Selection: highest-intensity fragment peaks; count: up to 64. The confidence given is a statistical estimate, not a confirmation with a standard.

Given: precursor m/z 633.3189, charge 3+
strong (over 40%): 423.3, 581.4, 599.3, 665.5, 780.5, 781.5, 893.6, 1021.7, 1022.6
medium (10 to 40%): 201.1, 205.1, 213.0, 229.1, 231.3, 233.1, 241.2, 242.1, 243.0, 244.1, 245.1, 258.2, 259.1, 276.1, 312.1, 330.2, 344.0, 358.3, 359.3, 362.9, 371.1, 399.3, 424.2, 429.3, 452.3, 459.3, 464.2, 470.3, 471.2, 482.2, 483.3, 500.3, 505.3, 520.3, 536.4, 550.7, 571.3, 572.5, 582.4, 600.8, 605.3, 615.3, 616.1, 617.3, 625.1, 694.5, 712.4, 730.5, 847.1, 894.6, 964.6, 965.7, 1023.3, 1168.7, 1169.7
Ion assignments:
423.3: y3
536.4: y4
665.5: y5
780.5: y6
893.6: y7
964.6: y8
1021.7: y9
1168.7: y10
259.1: b2
330.2: b3
730.5: b7
241.2: b2-H2O
399.3: b4-H2O
500.3: b5-H2O
599.3: b6-H2O
712.4: b7-H2O
617.3: b6 or b12^2
424.2: y3 13C
781.5: y6 13C
894.6: y7 13C
1022.6: y9 13C
1169.7: y10 13C
ID: EEASTVIFGALDELFEK (prob. 0.99)
Chemical formula: C86H132N18O30
Theoretical neutral mass: 1896.9357 Da
Mass error: -0.4 ppm
Matched intensity: 53%
Bond coverage: 10 of 16
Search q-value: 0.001
Precursor neutral mass: 1896.935 Da
Order not shown by the fragments: S4-I7, F15-K17

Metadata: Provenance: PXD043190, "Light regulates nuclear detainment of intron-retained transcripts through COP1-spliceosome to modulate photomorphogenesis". The sample under study is from Arabidopsis thaliana. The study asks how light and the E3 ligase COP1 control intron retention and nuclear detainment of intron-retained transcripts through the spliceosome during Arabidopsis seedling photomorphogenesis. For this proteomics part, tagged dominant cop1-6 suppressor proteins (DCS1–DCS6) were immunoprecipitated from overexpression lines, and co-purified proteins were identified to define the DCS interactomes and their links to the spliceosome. Experimental condition: genotype: DCS4 overexpression (Flag tag); treatment: immunoprecipitation bait DCS4 (Flag tag). Digested with trypsin. Fragmentation by HCD; spectra measured on Orbitrap Fusion. Expect fragment mass errors of up to 0.5 m/z.